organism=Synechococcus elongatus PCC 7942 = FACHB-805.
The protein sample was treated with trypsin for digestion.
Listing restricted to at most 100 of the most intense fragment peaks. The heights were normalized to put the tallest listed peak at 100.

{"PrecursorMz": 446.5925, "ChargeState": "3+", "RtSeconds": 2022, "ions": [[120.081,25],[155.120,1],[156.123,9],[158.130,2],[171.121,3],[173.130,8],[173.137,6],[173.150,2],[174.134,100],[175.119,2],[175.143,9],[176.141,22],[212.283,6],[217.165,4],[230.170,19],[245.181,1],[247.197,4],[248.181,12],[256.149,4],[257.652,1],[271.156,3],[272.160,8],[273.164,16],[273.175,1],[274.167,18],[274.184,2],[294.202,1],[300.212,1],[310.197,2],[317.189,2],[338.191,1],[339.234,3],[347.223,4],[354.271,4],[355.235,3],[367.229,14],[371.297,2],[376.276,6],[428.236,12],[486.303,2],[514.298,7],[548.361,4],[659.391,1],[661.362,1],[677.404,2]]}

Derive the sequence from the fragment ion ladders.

The precursor sits at m/z 446.5925 with charge 3+, so the neutral mass is 1336.756 Da.

y ions: C-terminus first, starting mass water plus a proton (19.018):
y1 376.276: +357.258 = K(+229.16)
y3 548.361: +172.085 = tentatively A + T, order unknown
y4 677.404: +129.043 = E
Going from the last y ion to the whole peptide (MH+): 660.36 = residues left unassigned

b ladder from the N-terminus, baseline proton = 1.007:
b1 367.229: +366.222 = H with the terminal +229.16
b2 514.298: +147.069 = F
b3 661.362: +147.064 = F

So far the sequence reads [+229.1629]-HFFE(172.085 Da)K[+229.1629], with masses in place of the unread parts.

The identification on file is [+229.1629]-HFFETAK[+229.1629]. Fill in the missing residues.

172.085: TA, 172.085 by calculation
Its calculated mass is 1336.755 Da, and the precursor gives 1336.756.

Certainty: 99%
Fragment ions: immonium F (120.081) | whole tag (230.170) | b2^2+ (257.652) | a1 (339.234) | b1 (367.229) | y1 (376.276) | a2 (486.303) | b2 (514.298) | y3 (548.361) | y4-18 (659.391) | b3 (661.362) | y4 (677.404)